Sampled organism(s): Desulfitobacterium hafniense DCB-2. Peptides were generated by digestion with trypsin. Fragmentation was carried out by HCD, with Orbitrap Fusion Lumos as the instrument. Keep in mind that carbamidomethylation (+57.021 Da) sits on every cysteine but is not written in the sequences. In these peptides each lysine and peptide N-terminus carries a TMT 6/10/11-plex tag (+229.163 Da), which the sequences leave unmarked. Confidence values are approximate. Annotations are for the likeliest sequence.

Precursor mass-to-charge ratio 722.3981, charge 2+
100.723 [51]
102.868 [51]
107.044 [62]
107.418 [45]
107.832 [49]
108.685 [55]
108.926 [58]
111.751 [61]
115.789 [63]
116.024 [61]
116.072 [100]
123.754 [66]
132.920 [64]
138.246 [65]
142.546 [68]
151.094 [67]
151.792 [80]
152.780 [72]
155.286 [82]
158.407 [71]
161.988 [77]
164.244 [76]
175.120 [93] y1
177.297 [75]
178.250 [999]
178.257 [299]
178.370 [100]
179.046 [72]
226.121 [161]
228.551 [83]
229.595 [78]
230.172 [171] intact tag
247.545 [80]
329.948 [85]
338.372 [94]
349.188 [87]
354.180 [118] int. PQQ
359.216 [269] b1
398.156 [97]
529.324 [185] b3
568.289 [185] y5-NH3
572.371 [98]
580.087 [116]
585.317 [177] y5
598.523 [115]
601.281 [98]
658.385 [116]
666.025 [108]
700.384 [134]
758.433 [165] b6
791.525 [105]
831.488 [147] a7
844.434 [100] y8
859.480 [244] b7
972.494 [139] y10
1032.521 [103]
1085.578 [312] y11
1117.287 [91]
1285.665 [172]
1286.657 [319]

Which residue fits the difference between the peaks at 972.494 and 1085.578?
The gap amounts to 113.084; the matching residue is leucine or isoleucine (L/I) at residue mass 113.084.

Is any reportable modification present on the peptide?
None.

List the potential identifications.
ELGATGTPQQGR (almost certain, 99%)